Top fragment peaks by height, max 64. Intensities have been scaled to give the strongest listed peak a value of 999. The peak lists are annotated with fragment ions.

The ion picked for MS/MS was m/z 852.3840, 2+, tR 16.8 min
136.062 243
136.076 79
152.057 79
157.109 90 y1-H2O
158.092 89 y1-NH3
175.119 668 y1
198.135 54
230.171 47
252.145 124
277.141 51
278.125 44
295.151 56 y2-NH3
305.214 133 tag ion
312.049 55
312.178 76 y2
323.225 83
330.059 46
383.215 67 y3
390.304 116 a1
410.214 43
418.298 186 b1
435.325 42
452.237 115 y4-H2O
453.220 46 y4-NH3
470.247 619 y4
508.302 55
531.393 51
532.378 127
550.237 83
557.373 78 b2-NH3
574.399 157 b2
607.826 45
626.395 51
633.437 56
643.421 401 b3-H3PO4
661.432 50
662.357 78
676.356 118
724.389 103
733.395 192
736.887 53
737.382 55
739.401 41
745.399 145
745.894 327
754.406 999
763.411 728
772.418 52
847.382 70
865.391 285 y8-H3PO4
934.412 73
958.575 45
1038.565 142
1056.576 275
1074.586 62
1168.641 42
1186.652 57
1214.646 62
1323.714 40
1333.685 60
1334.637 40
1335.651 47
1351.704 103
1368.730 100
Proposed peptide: (+304.21)-LRS(+79.97)PS(+79.97)NDSAHR
Reliability: 75%
Lower-ranked matches: (+304.21)-LRS(+79.97)PSNDS(+79.97)AHR (20%)
The fragments leave the site open.
Taxon: Mus musculus
Observed mass: 1702.753 Da

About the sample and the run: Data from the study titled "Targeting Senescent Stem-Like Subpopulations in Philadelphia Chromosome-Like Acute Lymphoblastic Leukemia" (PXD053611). Origin (species): Mus musculus. Sample conditions: run type: fraction series; material: leukemia cells from xenograft; health: CRLF2-rearranged Ph-like B-cell acute lymphoblastic leukemia; treatment: ruxolitinib in vivo; extract: TiO2 phosphopeptide enrichment; mixed channels: ruxolitinib 0, 3, 7, 28, 56 days in two xenograft models; fraction: 15. Enzymatic digestion was performed using trypsin. Data were collected with HCD fragmentation on Q Exactive HF.